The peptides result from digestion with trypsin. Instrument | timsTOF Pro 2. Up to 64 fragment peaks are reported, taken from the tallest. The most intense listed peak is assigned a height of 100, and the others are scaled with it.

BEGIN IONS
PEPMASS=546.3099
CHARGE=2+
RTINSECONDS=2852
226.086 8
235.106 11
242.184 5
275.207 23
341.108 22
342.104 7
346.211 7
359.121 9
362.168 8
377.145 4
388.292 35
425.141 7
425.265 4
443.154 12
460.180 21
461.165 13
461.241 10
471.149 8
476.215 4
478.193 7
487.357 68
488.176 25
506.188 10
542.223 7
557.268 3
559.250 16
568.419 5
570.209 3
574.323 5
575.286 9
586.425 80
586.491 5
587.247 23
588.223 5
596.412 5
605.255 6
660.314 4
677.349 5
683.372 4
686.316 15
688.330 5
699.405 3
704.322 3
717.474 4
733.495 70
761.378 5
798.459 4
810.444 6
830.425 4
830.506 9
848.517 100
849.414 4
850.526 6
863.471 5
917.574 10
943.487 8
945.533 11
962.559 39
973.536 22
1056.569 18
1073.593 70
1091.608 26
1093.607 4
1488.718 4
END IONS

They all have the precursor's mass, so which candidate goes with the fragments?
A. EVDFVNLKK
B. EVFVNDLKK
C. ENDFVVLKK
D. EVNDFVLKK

Selected: C, ENDFVVLKK.

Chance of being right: 99%
Identified fragments:
848.517,y7+
586.425,y5+
733.495,y6+
487.357,y4+
962.559,y8+
388.292,y3+
1091.608,p+
488.176,b4-H2O+
275.207,y2+
587.247,b5-H2O+
341.108,b3-H2O+
686.316,b6-H2O+
945.533,y8-NH3+
506.188,b4+
461.241,int DFVV
359.121,b3+
830.506,y7-H2O+
226.086,b2-H2O+
362.168,int DFV
346.211,int FVV
478.193,a4+
605.255,b5+
242.184,int LK
588.223,b5-NH3+
476.215,int NDFV
377.145,int NDF
704.322,b6+